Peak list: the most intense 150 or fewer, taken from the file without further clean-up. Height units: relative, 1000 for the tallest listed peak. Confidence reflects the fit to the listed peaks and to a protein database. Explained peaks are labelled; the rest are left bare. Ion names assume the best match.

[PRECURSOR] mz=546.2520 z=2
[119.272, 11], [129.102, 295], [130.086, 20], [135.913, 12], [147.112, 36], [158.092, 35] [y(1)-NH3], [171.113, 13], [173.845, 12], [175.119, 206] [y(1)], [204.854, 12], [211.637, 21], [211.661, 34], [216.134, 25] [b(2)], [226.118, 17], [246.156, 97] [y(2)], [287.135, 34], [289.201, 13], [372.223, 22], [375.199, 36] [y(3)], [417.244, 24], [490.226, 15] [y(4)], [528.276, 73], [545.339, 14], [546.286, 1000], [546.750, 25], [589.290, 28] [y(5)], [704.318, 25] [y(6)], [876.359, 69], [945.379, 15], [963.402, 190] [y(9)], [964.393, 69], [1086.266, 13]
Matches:
1) KSGDDVDEAR, 0.99
Monoisotopic mass: 1090.4891 Da; Error: +0.3 ppm; Backbone bonds with an ion: 8 of 9; Protein's organism: Bacillus subtilis

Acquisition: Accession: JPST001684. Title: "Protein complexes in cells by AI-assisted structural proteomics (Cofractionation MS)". Sample origin: Bacillus subtilis subsp. subtilis str. 168. Protein cleavage by trypsin. MS used: Q Exactive.